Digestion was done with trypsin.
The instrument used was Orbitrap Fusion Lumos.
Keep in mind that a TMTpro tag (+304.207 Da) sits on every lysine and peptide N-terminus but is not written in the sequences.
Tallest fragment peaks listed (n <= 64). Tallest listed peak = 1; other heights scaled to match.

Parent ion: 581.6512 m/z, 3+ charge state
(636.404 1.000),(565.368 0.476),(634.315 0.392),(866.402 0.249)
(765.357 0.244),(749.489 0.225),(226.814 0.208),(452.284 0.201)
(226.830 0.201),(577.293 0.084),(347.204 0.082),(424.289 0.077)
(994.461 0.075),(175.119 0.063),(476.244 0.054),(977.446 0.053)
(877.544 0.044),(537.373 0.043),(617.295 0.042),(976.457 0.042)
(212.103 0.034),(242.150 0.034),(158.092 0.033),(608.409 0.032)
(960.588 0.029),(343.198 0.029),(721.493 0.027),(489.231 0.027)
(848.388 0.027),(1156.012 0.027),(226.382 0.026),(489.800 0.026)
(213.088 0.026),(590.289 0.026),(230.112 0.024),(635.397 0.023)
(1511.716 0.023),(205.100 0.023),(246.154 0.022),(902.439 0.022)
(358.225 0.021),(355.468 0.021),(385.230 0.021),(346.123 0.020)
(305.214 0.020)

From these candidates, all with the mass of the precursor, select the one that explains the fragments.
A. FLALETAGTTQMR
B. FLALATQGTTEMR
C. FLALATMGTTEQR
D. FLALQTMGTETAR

FLALQTMGTETAR, listed as D. Series b and y, matched ions: 6 for A, 6 for B, 7 for C and 14 for D.

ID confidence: 0.99
Fragment ions: y_1+ +R = 175.12 | y_2+ +A = 246.15 | y_3+ +T = 347.20 | y_4+ +E = 476.24 | y_5+ +T = 577.29 | y_6+ +G = 634.32 | y_7+ +M = 765.36 | y_8+ +T = 866.40 | y_9+ +Q = 994.46 | b_1+ +F = 452.28 | b_2+ +L = 565.37 | b_3+ +A = 636.40 | b_4+ +L = 749.49 | b_5+ +Q = 877.54 | y_1-NH3+ = 158.09 | y_4-NH3++ = 230.11 | y_6-NH3+ = 617.30 | y_8-H2O+ = 848.39 | y_9-H2O+ = 976.46 | b_6-H2O+ = 960.59 | a_1+ = 424.29 | a_2+ = 537.37 | a_3+ = 608.41 | a_4+ = 721.49 | LQ internal = 242.15 | LQT internal = 343.20 | tag ion = 305.21